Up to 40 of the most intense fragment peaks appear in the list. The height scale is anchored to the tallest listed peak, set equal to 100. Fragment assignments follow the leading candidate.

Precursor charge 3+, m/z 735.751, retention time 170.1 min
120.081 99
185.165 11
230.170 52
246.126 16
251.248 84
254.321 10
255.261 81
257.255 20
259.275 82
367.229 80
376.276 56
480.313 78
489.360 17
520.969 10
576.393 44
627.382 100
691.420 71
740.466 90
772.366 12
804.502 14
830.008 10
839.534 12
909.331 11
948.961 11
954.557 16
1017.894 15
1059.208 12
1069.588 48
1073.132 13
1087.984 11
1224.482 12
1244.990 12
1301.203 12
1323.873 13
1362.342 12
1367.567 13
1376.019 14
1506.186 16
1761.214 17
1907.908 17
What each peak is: [(376.276, "y1 +K(tmt)"), (489.360, "y2 +I"), (576.393, "y3 +S"), (691.420, "y4 +D"), (804.502, "y5 +L"), (367.229, "b1 +(tmt)-H"), (480.313, "b2 +L"), (627.382, "b3 +F"), (740.466, "b4 +L"), (839.534, "b5 +V"), (954.557, "b6 +D"), (1069.588, "b7 +D"), (120.081, "F immonium"), (230.170, "whole tag")]
Rank 1: (tmt)-HLFLVDDFNALDSIK(tmt)
Estimated probability: 99%
Monoisotopic mass: 2204.2247 Da; Matched intensity: 59%; Backbone bonds with an ion: 12 of 14; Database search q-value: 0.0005; Protein match: VWFA domain-containing protein (MGAL_10B006511, A0A8B6CSF4); Measured neutral mass: 2204.231 Da; Order not shown by the fragments: F8-A10

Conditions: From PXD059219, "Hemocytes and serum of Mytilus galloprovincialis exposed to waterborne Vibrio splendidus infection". Sample from Mytilus galloprovincialis. Mediterranean mussels were challenged with waterborne Vibrio splendidus for 24 hours and hemolymph proteomes were compared with unchallenged controls. Hemocytes and serum were analysed separately, each as a TMT 10-plex of 5 control and 5 infected pools, fractionated into 8 high-pH fractions. Experimental condition: run type: fraction series; material: hemocytes; tmt mix: 5 control and 5 Vibrio splendidus infected pools; fraction: high pH fraction 6. Digested with trypsin. Acquisition was done on LTQ Orbitrap Elite.